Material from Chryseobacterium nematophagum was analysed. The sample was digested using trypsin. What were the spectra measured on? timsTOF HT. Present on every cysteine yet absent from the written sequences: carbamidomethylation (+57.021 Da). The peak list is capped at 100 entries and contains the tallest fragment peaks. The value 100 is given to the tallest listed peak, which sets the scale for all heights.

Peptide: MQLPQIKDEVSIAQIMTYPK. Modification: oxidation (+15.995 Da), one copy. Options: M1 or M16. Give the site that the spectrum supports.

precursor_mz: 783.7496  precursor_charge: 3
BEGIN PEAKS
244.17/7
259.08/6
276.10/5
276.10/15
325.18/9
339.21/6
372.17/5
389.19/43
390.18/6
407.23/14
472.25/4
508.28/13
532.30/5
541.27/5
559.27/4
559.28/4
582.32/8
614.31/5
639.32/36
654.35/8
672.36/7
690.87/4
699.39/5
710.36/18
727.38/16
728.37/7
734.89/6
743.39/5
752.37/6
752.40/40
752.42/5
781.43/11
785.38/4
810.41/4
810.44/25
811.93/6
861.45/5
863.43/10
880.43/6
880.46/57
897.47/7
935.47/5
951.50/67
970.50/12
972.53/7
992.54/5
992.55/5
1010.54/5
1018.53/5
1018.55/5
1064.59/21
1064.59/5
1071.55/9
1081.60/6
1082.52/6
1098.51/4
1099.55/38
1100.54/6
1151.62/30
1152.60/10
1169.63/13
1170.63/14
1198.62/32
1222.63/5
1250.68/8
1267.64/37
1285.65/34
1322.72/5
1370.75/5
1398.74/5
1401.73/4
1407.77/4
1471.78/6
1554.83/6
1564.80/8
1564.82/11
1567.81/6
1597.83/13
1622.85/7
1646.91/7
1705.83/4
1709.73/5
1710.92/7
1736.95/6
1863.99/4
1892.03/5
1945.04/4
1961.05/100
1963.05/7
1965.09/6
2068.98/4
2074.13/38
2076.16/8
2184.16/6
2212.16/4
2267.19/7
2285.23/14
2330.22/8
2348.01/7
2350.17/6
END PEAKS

There is a fit between y7+ at 880.46, y8+ at 951.50 and y17+ at 1961.05 and M1, and none between y7+ at 880.46, y8+ at 951.50 and y17+ at 1961.05 and M16. The modification is placed on M1, which gives M(ox)QLPQIKDEVSIAQIMTYPK.

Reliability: 0.99
Identified fragments: 244.17 y2+; 407.23 y3+; 508.28 y4+; 639.32 y5+; 752.40 y6+; 880.46 y7+; 951.50 y8+; 1064.59 y9+; 1151.62 y10+; 1250.68 y11+; 1622.85 y14+; 811.93 y14++; 1863.99 y16+; 1961.05 y17+; 654.35 y17+++; 2074.13 y18+; 276.10 b2+; 389.19 b3+; 727.38 b6+; 970.50 b8+; 1099.55 b9+; 1198.62 b10+; 1285.65 b11+; 1398.74 b12+; 1597.83 b14+; 1710.92 b15+; 863.43 y7-NH3+; 259.08 b2-NH3+; 710.36 b6-NH3+; 1082.52 b9-NH3+; 1267.64 b11-H2O+; 690.87 b12-H2O++; 1646.91 b15-CH4SO+; 699.39 a6+; 1071.55 a9+; 1170.63 a10+; 339.21 int QLP; 472.25 int KDEV